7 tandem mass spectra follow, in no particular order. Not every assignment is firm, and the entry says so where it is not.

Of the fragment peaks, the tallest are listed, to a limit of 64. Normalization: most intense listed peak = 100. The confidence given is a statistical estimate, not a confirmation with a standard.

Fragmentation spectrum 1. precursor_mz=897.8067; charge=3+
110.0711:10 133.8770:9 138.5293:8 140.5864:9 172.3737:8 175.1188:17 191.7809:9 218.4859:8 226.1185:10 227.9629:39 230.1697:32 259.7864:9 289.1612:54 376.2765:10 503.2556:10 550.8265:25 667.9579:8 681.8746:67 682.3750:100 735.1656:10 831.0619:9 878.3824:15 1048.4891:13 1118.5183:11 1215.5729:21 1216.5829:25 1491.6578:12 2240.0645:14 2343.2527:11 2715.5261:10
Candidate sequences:
1. [+229.1629]-K[+229.1629]GVGNGEFDLPAGIC[+57.0215]VDVDNR isolated at M+1 | good
Bond coverage: 7 of 20
Protein match: Protein wech (wech, Q9V4M2)
Annotated peaks:
110.0711 10 ?
133.8770 9 ?
138.5293 8 ?
140.5864 9 ?
172.3737 8 ?
175.1188 17 y1
191.7809 9 ?
218.4859 8 ?
226.1185 10 internal PAG
227.9629 39 ?
230.1697 32 cleaved tag
259.7864 9 ?
289.1612 54 y2
376.2765 10 ?
503.2556 10 y4
550.8265 25 b7++
667.9579 8 ?
681.8746 67 b9++
682.3750 100 b9++ isotope
735.1656 10 ?
831.0619 9 ?
878.3824 15 ?
1048.4891 13 ?
1118.5183 11 y10
1215.5729 21 y11
1216.5829 25 y11 isotope
1491.6578 12 ?
2240.0645 14 ?
2343.2527 11 ?
2715.5261 10 ?

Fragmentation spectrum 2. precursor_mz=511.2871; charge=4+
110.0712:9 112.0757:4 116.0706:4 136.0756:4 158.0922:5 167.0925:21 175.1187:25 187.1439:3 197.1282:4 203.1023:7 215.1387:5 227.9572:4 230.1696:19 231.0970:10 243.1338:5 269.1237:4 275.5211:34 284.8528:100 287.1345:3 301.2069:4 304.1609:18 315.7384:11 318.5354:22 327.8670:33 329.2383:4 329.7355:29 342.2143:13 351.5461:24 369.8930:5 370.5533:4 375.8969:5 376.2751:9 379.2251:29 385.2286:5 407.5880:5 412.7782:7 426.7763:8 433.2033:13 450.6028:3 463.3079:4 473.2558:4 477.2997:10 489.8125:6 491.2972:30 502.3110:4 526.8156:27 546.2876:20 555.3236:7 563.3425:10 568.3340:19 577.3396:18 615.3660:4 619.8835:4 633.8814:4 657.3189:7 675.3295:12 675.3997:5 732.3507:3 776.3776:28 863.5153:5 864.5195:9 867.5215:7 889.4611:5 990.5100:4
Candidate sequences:
1. [+229.1629]-AK[+229.1629]H[+57.0215]EATITELEER | fair
Annotated peaks:
110.0712 9 imm. H
112.0757 4 ?
116.0706 4 ?
136.0756 4 ?
158.0922 5 y1-NH3
167.0925 21 ?
175.1187 25 y1
187.1439 3 internal TI-CO
197.1282 4 internal TI-H2O
203.1023 7 internal TE-CO
215.1387 5 internal TI
227.9572 4 ?
230.1696 19 cleaved tag
231.0970 10 internal TE
243.1338 5 internal EL
269.1237 4 ?
275.5211 34 ?
284.8528 100 b3+++
287.1345 3 y2-NH3
301.2069 4 b1
304.1609 18 y2
315.7384 11 ?
318.5354 22 ?
327.8670 33 b4+++
329.2383 4 ?
329.7355 29 b2++
342.2143 13 ?
351.5461 24 b5+++
369.8930 5 ?
370.5533 4 ?
375.8969 5 ?
376.2751 9 ?
379.2251 29 ?
385.2286 5 b6+++
407.5880 5 ?
412.7782 7 ?
426.7763 8 b3++
433.2033 13 y3
450.6028 3 ?
463.3079 4 ?
473.2558 4 ?
477.2997 10 ?
489.8125 6 ?
491.2972 30 b4++
502.3110 4 ?
526.8156 27 b5++
546.2876 20 y4
555.3236 7 ?
563.3425 10 ?
568.3340 19 b6-H2O++
577.3396 18 b6++
615.3660 4 ?
619.8835 4 ?
633.8814 4 b7++
657.3189 7 y5-H2O
675.3295 12 y5
675.3997 5 b8-H2O++
732.3507 3 ?
776.3776 28 y6
863.5153 5 ?
864.5195 9 ?
867.5215 7 ?
889.4611 5 y7
990.5100 4 y8

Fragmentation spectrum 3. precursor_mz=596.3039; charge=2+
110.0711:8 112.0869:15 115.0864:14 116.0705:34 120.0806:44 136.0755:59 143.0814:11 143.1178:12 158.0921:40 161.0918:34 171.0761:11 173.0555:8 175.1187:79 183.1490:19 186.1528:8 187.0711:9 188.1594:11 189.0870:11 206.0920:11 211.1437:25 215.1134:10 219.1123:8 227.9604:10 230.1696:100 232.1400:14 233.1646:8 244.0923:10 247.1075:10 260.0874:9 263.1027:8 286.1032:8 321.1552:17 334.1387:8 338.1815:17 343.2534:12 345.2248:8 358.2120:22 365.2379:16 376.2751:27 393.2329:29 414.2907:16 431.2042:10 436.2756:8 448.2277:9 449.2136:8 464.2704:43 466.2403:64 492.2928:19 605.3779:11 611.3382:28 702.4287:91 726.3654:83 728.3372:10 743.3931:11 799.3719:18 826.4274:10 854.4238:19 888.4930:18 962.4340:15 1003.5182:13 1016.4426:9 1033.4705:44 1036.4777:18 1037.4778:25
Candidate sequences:
1. [+229.1629]-YAFDQYR | firm
Error: +0.8 ppm
Bond coverage: 6 of 6
Protein match: F-actin-capping protein subunit beta (cpb, P48603)
Termini: one end was not made by the enzyme
Annotated peaks:
110.0711 8 ?
112.0869 15 imm. R-NH3
115.0864 14 ?
116.0705 34 ?
120.0806 44 imm. F
136.0755 59 imm. Y
143.0814 11 ?
143.1178 12 ?
158.0921 40 y1-NH3
161.0918 34 ?
171.0761 11 ?
173.0555 8 ?
175.1187 79 y1
183.1490 19 ?
186.1528 8 ?
187.0711 9 ?
188.1594 11 ?
189.0870 11 ?
206.0920 11 ?
211.1437 25 ?
215.1134 10 ?
219.1123 8 internal AF
227.9604 10 ?
230.1696 100 cleaved tag
232.1400 14 ?
233.1646 8 ?
244.0923 10 internal DQ
247.1075 10 ?
260.0874 9 ?
263.1027 8 internal FD
286.1032 8 ?
321.1552 17 y2-NH3
334.1387 8 internal AFD
338.1815 17 y2
343.2534 12 ?
345.2248 8 ?
358.2120 22 ?
365.2379 16 a1
376.2751 27 ?
393.2329 29 b1
414.2907 16 ?
431.2042 10 ?
436.2756 8 a2
448.2277 9 y3-H2O
449.2136 8 y3-NH3
464.2704 43 b2
466.2403 64 y3
492.2928 19 ?
605.3779 11 ?
611.3382 28 b3
702.4287 91 ?
726.3654 83 b4
728.3372 10 y5
743.3931 11 ?
799.3719 18 y6
826.4274 10 a5
854.4238 19 b5
888.4930 18 ?
962.4340 15 ?
1003.5182 13 ?
1016.4426 9 ?
1033.4705 44 ?
1036.4777 18 ?
1037.4778 25 ?

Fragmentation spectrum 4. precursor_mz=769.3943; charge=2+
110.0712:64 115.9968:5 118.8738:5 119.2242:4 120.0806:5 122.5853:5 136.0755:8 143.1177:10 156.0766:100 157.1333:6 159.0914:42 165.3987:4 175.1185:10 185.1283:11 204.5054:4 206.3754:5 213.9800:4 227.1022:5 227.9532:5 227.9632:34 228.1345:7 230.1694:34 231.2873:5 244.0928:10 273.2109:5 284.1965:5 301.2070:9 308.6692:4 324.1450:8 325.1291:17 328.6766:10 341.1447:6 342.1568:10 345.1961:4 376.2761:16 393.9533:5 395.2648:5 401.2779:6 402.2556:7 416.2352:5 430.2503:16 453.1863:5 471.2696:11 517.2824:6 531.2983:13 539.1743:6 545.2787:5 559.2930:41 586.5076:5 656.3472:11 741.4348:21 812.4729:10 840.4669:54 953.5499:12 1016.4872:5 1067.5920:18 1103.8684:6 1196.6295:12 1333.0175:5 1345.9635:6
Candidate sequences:
1. [+229.1629]-AEEPLALNEWH | firm
Error: -2.3 ppm
Bond coverage: 9 of 10
Termini: one end was not made by the enzyme
Annotated peaks:
110.0712 64 imm. H
115.9968 5 ?
118.8738 5 ?
119.2242 4 ?
120.0806 5 ?
122.5853 5 ?
136.0755 8 ?
143.1177 10 ?
156.0766 100 y1
157.1333 6 internal LA-CO
159.0914 42 imm. W
165.3987 4 ?
175.1185 10 ?
185.1283 11 internal LA
204.5054 4 ?
206.3754 5 ?
213.9800 4 ?
227.1022 5 internal EP
227.9532 5 ?
227.9632 34 ?
228.1345 7 internal LN
230.1694 34 cleaved tag
231.2873 5 ?
244.0928 10 internal NE
273.2109 5 a1
284.1965 5 ?
301.2070 9 b1
308.6692 4 ?
324.1450 8 y2-H2O
325.1291 17 ?
328.6766 10 ?
341.1447 6 ?
342.1568 10 y2
345.1961 4 ?
376.2761 16 ?
393.9533 5 ?
395.2648 5 internal PLAL
401.2779 6 ?
402.2556 7 a2
416.2352 5 ?
430.2503 16 b2
453.1863 5 y3-H2O
471.2696 11 ?
517.2824 6 ?
531.2983 13 a3
539.1743 6 ?
545.2787 5 ?
559.2930 41 b3
586.5076 5 ?
656.3472 11 b4
741.4348 21 ?
812.4729 10 a6
840.4669 54 b6
953.5499 12 b7
1016.4872 5 ?
1067.5920 18 b8
1103.8684 6 ?
1196.6295 12 b9
1333.0175 5 ?
1345.9635 6 ?

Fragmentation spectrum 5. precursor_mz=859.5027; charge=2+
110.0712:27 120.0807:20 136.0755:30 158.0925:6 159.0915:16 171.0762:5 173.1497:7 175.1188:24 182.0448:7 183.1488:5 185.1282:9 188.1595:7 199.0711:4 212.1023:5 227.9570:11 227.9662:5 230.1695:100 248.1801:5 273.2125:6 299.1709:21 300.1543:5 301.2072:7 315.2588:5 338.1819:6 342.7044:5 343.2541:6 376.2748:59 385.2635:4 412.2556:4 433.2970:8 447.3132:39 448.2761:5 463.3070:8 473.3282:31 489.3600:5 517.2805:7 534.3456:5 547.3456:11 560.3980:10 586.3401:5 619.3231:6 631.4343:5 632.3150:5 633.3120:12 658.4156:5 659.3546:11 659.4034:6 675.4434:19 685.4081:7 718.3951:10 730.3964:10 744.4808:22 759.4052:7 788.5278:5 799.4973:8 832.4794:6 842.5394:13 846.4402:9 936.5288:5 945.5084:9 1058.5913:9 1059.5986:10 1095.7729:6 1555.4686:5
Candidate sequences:
1. [+229.1629]-ASELESVIWPK[+229.1629] isolated at M+1 | firm
Bond coverage: 8 of 10
Protein match: GH11143p (Dci, Q8MR61)
Annotated peaks:
110.0712 27 ?
120.0807 20 ?
136.0755 30 ?
158.0925 6 ?
159.0915 16 imm. W
171.0762 5 ?
173.1497 7 ?
175.1188 24 ?
182.0448 7 ?
183.1488 5 ?
185.1282 9 ?
188.1595 7 ?
199.0711 4 ?
212.1023 5 ?
227.9570 11 ?
227.9662 5 ?
230.1695 100 cleaved tag
248.1801 5 ?
273.2125 6 a1
299.1709 21 ?
300.1543 5 ?
301.2072 7 b1
315.2588 5 ?
338.1819 6 ?
342.7044 5 ?
343.2541 6 ?
376.2748 59 y1
385.2635 4 ?
412.2556 4 ?
433.2970 8 ?
447.3132 39 ?
448.2761 5 ?
463.3070 8 ?
473.3282 31 y2
489.3600 5 ?
517.2805 7 b3
534.3456 5 ?
547.3456 11 ?
560.3980 10 ?
586.3401 5 ?
619.3231 6 ?
631.4343 5 ?
632.3150 5 ?
633.3120 12 ?
658.4156 5 ?
659.3546 11 ?
659.4034 6 y3
675.4434 19 ?
685.4081 7 ?
718.3951 10 ?
730.3964 10 ?
744.4808 22 ?
759.4052 7 b5
788.5278 5 ?
799.4973 8 ?
832.4794 6 ?
842.5394 13 ?
846.4402 9 b6
936.5288 5 ?
945.5084 9 b7
1058.5913 9 b8
1059.5986 10 b8 isotope
1095.7729 6 ?
1555.4686 5 ?

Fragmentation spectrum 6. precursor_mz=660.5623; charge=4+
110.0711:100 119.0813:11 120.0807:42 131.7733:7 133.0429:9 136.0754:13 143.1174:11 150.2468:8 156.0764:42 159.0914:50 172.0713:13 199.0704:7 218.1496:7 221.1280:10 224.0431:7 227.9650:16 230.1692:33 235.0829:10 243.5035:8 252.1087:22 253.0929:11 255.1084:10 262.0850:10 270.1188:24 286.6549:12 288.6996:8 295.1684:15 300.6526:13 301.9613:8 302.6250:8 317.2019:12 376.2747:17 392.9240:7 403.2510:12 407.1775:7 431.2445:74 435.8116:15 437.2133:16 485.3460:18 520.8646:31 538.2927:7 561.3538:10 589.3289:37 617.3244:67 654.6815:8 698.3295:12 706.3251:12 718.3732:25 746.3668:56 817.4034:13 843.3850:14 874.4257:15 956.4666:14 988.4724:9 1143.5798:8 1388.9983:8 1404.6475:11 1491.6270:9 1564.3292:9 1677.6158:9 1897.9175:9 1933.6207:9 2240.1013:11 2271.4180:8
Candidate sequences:
1. [+229.1629]-SNWEAGNTFTC[+57.0215]SVLHEGLHNH | firm
Error: +0.6 ppm
Bond coverage: 13 of 20
Termini: one end was not made by the enzyme
Annotated peaks:
110.0711 100 imm. H
119.0813 11 ?
120.0807 42 imm. F
131.7733 7 ?
133.0429 9 imm. C(cam)
136.0754 13 ?
143.1174 11 ?
150.2468 8 ?
156.0764 42 y1
159.0914 50 imm. W
172.0713 13 internal GN
199.0704 7 ?
218.1496 7 ?
221.1280 10 ?
224.0431 7 ?
227.9650 16 ?
230.1692 33 cleaved tag
235.0829 10 ?
243.5035 8 ?
252.1087 22 y2-H2O
253.0929 11 y2-NH3
255.1084 10 ?
262.0850 10 internal TC[+57.0215]
270.1188 24 y2
286.6549 12 ?
288.6996 8 ?
295.1684 15 ?
300.6526 13 ?
301.9613 8 ?
302.6250 8 ?
317.2019 12 b1
376.2747 17 ?
392.9240 7 ?
403.2510 12 a2
407.1775 7 y3
431.2445 74 b2
435.8116 15 ?
437.2133 16 internal LHEG
485.3460 18 ?
520.8646 31 ?
538.2927 7 ?
561.3538 10 ?
589.3289 37 a3
617.3244 67 b3
654.6815 8 ?
698.3295 12 ?
706.3251 12 y6
718.3732 25 a4
746.3668 56 b4
817.4034 13 b5
843.3850 14 y7
874.4257 15 b6
956.4666 14 y8
988.4724 9 b7
1143.5798 8 ?
1388.9983 8 ?
1404.6475 11 ?
1491.6270 9 ?
1564.3292 9 ?
1677.6158 9 ?
1897.9175 9 ?
1933.6207 9 ?
2240.1013 11 ?
2271.4180 8 ?

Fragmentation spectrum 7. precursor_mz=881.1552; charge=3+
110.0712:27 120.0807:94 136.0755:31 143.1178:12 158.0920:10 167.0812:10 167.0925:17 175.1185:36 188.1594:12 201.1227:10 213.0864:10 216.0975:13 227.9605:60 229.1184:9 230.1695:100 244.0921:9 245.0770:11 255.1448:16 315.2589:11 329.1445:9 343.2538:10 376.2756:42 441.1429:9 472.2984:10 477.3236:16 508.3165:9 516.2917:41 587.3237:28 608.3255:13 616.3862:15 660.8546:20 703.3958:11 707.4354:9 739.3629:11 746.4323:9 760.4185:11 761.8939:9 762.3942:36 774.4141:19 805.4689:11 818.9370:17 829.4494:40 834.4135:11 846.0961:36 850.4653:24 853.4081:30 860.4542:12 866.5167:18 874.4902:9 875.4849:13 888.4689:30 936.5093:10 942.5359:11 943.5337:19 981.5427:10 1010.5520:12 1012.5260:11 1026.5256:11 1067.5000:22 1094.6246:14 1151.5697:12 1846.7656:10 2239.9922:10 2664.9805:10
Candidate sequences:
1. [+229.1629]-LEDIELPSH[+57.0215]LNLDEFLTK[+229.1629] | fair
Annotated peaks:
110.0712 27 imm. H
120.0807 94 imm. F
136.0755 31 ?
143.1178 12 ?
158.0920 10 ?
167.0812 10 ?
167.0925 17 ?
175.1185 36 ?
188.1594 12 ?
201.1227 10 ?
213.0864 10 ?
216.0975 13 ?
227.9605 60 ?
229.1184 9 ?
230.1695 100 cleaved tag
244.0921 9 ?
245.0770 11 ?
255.1448 16 ?
315.2589 11 a1
329.1445 9 ?
343.2538 10 b1
376.2756 42 y1
441.1429 9 ?
472.2984 10 b2
477.3236 16 y2
508.3165 9 ?
516.2917 41 ?
587.3237 28 b3
608.3255 13 ?
616.3862 15 ?
660.8546 20 b9++
703.3958 11 ?
707.4354 9 ?
739.3629 11 ?
746.4323 9 ?
760.4185 11 ?
761.8939 9 ?
762.3942 36 ?
774.4141 19 b11++
805.4689 11 ?
818.9370 17 ?
829.4494 40 b5
834.4135 11 ?
846.0961 36 ?
850.4653 24 y12++
853.4081 30 ?
860.4542 12 ?
866.5167 18 y5
874.4902 9 ?
875.4849 13 precursor-NH3+++
888.4689 30 b13++
936.5093 10 ?
942.5359 11 b6
943.5337 19 ?
981.5427 10 y6
1010.5520 12 ?
1012.5260 11 ?
1026.5256 11 b15++
1067.5000 22 ?
1094.6246 14 y7
1151.5697 12 ?
1846.7656 10 ?
2239.9922 10 ?
2664.9805 10 ?

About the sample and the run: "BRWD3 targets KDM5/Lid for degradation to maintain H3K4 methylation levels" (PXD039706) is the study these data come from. The origin of the sample is Drosophila melanogaster. Sample details: material: embryos; time: 18-24 h after egg laying; extract: anti-HA immunoprecipitation; mixed conditions: BRWD3-HA IP and Oregon-R control IP, 3 replicates each. The digesting enzyme was trypsin. Tandem mass spectra were obtained on Orbitrap Fusion by means of HCD fragmentation.